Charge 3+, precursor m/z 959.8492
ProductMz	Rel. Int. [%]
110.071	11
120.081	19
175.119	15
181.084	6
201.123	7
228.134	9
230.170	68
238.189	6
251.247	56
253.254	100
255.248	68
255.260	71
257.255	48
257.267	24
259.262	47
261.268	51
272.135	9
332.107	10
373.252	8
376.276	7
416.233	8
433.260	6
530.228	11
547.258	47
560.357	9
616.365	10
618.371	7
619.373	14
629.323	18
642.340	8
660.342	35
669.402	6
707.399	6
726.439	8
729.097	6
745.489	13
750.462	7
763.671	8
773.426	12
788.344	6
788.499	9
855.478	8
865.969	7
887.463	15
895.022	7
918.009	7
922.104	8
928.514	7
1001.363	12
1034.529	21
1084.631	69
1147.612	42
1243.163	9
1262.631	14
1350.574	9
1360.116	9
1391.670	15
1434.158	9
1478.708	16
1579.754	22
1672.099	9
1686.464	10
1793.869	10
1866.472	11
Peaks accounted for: [(175.119, "y1+"), (547.258, "y6+"), (660.342, "y7+"), (773.426, "y8+"), (887.463, "y9+"), (1034.529, "y10+"), (1147.612, "y11+"), (1262.631, "y12+"), (1391.670, "y13+"), (1478.708, "y14+"), (1579.754, "y15+"), (1793.869, "y17+"), (416.233, "b2+"), (1084.631, "b6+"), (865.969, "b12++"), (272.135, "y2-NH3+"), (530.228, "y6-NH3+"), (642.340, "y7-H2O+"), (745.489, "a3+"), (228.134, "int LGG"), (332.107, "int SED"), (120.081, "imm F"), (230.170, "whole tag")]
Call: [+229.1629]-GEK[+229.1629]PVDLTTSEDLFNLLGGSGNR, 0.99
Modified residues: a TMT 6/10/11-plex tag on the N-terminus and a TMT 6/10/11-plex tag on K3; Precursor error: -1.0 ppm; Matched intensity: 40%; Bonds covered: 13 of 22; Source protein: Ankyrin repeat domain-containing protein 40 (MGAL_10B088505, A0A8B6DCT4); Location: 75-97; Measured neutral mass: 2876.526 Da; Residues the ladder does not order: G1-E2, K3-D6, L7-T8, G18-N22

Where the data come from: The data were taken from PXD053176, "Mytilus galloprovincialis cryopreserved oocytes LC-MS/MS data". The material is from Mytilus galloprovincialis. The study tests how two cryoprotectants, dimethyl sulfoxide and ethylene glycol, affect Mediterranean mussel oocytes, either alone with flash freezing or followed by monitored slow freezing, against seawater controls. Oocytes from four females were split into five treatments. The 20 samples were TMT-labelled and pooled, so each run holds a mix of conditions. Experimental condition: material: oocytes; multiplexed conditions: seawater control, DMSO 1.5 M, ethylene glycol 1.5 M, each cryoprotectant with flash freezing or monitored slow freezing; fraction: 5. Proteolysis was carried out with trypsin. The mass spectrometer was LTQ Orbitrap Elite.